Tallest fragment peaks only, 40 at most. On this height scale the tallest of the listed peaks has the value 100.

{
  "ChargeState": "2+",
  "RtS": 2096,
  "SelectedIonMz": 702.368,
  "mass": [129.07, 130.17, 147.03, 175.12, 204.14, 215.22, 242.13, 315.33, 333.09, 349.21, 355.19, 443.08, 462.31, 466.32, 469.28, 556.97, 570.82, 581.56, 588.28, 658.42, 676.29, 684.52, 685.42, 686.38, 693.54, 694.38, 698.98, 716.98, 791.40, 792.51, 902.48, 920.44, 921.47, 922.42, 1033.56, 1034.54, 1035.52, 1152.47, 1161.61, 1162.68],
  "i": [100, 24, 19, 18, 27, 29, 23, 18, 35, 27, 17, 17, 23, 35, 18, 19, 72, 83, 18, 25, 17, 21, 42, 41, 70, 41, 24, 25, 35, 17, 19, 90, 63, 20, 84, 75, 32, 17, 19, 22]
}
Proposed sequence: ELKIEDETIEGK
P(correct): 0.99
PTMs: none; Calculated mass: 1402.7191 Da; Matched intensity: 54%; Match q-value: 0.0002; Order not fixed by the main ion series: E1-L2, E7-I9
Fragment matches: y1-H2O at 129.07, y1 at 147.03, y2 at 204.14, a2 at 215.22, y3 at 333.09, b4-H2O at 466.32, y10++ at 581.56, y6-H2O at 658.42, y6 at 676.29, precursor-H2O++ at 693.54, y7 at 791.40, y7 iso1 at 792.51, y8-H2O at 902.48, y8 at 920.44, y8 iso1 at 921.47, y9 at 1033.56, y10 at 1161.61

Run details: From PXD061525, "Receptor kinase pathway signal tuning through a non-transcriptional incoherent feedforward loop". Source species: Arabidopsis thaliana. Experimental condition: treatment: CLE45 peptide; material: roots; dose: 20 nM; time: 3 h treatment; extract: anti-GFP immunoprecipitate, gel lane 15-250 kDa. Proteolysis was carried out with trypsin. For these measurements the instrument was Orbitrap Fusion. MS2 resolution: low (0.5 m/z tolerance).